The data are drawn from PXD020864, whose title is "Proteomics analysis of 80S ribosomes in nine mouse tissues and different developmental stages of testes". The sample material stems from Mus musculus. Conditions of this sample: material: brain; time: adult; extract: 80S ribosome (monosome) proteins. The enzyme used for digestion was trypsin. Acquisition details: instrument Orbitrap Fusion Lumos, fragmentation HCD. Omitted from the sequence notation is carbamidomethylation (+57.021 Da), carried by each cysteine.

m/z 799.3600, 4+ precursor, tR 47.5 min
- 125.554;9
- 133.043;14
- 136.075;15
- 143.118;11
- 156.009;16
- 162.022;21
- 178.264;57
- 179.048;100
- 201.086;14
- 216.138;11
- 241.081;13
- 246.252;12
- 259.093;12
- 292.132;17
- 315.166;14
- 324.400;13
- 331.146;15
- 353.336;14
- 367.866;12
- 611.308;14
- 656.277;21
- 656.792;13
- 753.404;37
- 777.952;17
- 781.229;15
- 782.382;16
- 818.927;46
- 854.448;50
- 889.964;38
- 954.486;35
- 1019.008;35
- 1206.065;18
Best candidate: KKSPATPQAKPDGAAGMAAEEEEDEYSGGLC
Probability: 90%
Modifications: only the fixed ones
Theoretical neutral mass: 3193.4180 Da
Precursor mass error: -2.2 ppm
Intensity explained: 64%
Backbone bonds with an ion: 9 of 30
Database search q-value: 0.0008
From protein: Gamma-soluble NSF attachment protein (Napg, Q9CWZ7)
Species: Mus musculus
Residues whose order the peaks leave open: K1-G16, E22-E25, Y26-G29
What each peak is:
- 125.554;9 (none)
- 133.043;14 (C(cam) immonium)
- 136.075;15 (Y immonium)
- 143.118;11 (none)
- 156.009;16 (none)
- 162.022;21 (none)
- 178.264;57 (none)
- 179.048;100 (y1+)
- 201.086;14 (internal AE)
- 216.138;11 (none)
- 241.081;13 (internal EE-H2O)
- 246.252;12 (none)
- 259.093;12 (internal EE)
- 292.132;17 (y2+)
- 315.166;14 (internal SGGL)
- 324.400;13 (none)
- 331.146;15 (y3-H2O+)
- 353.336;14 (none)
- 367.866;12 (none)
- 611.308;14 (none)
- 656.277;21 (y6+)
- 656.792;13 (none)
- 753.404;37 (b16++)
- 777.952;17 (none)
- 781.229;15 (none)
- 782.382;16 (none)
- 818.927;46 (b17++)
- 854.448;50 (b18++)
- 889.964;38 (b19++)
- 954.486;35 (b20++)
- 1019.008;35 (b21++)
- 1206.065;18 (none)